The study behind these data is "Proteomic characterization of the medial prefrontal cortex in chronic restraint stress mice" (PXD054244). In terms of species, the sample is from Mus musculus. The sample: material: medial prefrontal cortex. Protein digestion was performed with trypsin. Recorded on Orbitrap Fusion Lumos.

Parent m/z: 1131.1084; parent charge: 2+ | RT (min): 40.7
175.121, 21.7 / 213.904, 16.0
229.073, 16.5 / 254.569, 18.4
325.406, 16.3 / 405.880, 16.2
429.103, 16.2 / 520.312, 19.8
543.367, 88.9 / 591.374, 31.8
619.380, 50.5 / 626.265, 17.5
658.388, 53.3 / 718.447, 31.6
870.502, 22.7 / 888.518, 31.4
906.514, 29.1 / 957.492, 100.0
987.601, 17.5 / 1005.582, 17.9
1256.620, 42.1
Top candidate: (tmtpro)-GTGVVTSVPSDSPDDLAALR
Confidence in the match: 90%
Not ruled out: -
Calculated monoisotopic mass: 2260.1871 Da
Precursor mass error: +6.7 ppm
Explained intensity: 75%
From protein: Leucine--tRNA ligase, cytoplasmic (Lars1, Q8BMJ2)
Species: Mus musculus
Precursor neutral mass: 2260.202 Da
Ions assigned: y1 (175.121), b3 (520.312), y5 (543.367), b4 (619.380), y6 (658.388), b5 (718.447), b7-H2O (888.518), b7 (906.514), y9 (957.492), b8-H2O (987.601), b8 (1005.582), y12 (1256.620)